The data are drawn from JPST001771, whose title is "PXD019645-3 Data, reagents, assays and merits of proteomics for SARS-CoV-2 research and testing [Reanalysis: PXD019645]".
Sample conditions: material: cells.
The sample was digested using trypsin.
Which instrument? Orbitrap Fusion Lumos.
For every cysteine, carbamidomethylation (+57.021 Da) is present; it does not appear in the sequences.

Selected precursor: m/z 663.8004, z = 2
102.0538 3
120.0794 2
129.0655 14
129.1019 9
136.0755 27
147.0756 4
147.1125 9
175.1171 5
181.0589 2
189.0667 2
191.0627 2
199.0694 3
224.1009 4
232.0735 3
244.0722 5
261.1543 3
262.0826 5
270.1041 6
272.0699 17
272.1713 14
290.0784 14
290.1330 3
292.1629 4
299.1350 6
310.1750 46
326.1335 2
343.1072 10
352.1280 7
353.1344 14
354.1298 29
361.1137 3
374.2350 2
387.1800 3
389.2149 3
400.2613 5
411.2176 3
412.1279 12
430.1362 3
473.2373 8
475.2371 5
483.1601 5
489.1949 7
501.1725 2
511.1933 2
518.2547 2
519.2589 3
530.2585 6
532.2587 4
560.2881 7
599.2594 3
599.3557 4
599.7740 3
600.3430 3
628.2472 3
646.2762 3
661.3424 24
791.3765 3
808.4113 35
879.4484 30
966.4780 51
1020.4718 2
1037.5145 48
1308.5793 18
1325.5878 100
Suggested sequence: ECASAFTCKPR
Confidence: confident, 99%
Precursor mass error: +0.5 ppm
Share of listed intensity explained: 43%
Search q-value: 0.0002
Measured neutral mass: 1325.586 Da
Residues whose order the peaks leave open: E1-C2
Assigned peaks:
102.0538 3 a1
120.0794 2 immonium F
129.0655 14 unknown
129.1019 9 unknown
136.0755 27 unknown
147.0756 4 unknown
147.1125 9 unknown
175.1171 5 y1
181.0589 2 unknown
189.0667 2 unknown
191.0627 2 unknown
199.0694 3 unknown
224.1009 4 unknown
232.0735 3 internal-CA
244.0722 5 unknown
261.1543 3 unknown
262.0826 5 a2
270.1041 6 unknown
272.0699 17 b2-H2O
272.1713 14 y2
290.0784 14 b2
290.1330 3 unknown
292.1629 4 unknown
299.1350 6 unknown
310.1750 46 unknown
326.1335 2 unknown
343.1072 10 b3-H2O
352.1280 7 unknown
353.1344 14 unknown
354.1298 29 unknown
361.1137 3 b3
374.2350 2 unknown
387.1800 3 unknown
389.2149 3 unknown
400.2613 5 y3
411.2176 3 unknown
412.1279 12 unknown
430.1362 3 b4-H2O
473.2373 8 unknown
475.2371 5 y8-NH3²⁺
483.1601 5 unknown
489.1949 7 unknown
501.1725 2 b5-H2O
511.1933 2 unknown
518.2547 2 unknown
519.2589 3 y9²⁺
530.2585 6 unknown
532.2587 4 unknown
560.2881 7 y4
599.2594 3 unknown
599.3557 4 unknown
599.7740 3 unknown
600.3430 3 unknown
628.2472 3 unknown
646.2762 3 unknown
661.3424 24 y5
791.3765 3 y6-NH3
808.4113 35 y6
879.4484 30 y7
966.4780 51 y8
1020.4718 2 y9-NH3
1037.5145 48 y9
1308.5793 18 unknown
1325.5878 100 unknown